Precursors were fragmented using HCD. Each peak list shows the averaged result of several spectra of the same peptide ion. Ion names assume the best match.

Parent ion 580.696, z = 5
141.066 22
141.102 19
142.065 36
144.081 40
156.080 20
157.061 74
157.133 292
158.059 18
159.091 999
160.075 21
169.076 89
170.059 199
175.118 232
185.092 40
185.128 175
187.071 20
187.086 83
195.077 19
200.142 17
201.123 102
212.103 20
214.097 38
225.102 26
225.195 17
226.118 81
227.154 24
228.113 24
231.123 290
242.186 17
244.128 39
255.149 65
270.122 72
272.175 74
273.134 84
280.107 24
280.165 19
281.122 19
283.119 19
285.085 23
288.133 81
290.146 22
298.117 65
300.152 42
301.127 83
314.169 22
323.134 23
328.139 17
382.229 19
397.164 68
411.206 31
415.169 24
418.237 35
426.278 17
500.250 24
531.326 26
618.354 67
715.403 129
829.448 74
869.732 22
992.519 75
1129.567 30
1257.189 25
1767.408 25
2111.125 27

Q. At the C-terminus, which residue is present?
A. Arginine, written R.

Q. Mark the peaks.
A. 159.09 imm(W), 157.13 a2, 175.12 y1, 185.13 b2, 715.40 y6, 201.12 int. SL, 273.13 int. HY-CO, 301.13 int. HY, 992.52 y8, 829.45 y7, 618.35 y5, 300.15 int. LAD, 185.09 int. PS, 244.13 int. DK, 418.24 y3, 1129.57 y9, 531.33 y4, 415.17 int. HYN, 500.25 b4, 314.17 b3, 290.15 y2, 212.10 int. NP, 187.07 int. AD, 242.19 int. LK

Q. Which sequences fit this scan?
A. ALEWLADIWWDDKKHYNPSLKDR
Chance of being right: 99%
Lower-ranked matches: none close

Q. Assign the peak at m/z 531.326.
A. At m/z 531.326 the ion is y4, which denotes the last 4 residues (LKDR), charge 1+.

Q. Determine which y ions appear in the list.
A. y1, y2, y3, y4, y5, y6, y7, y8 and y9.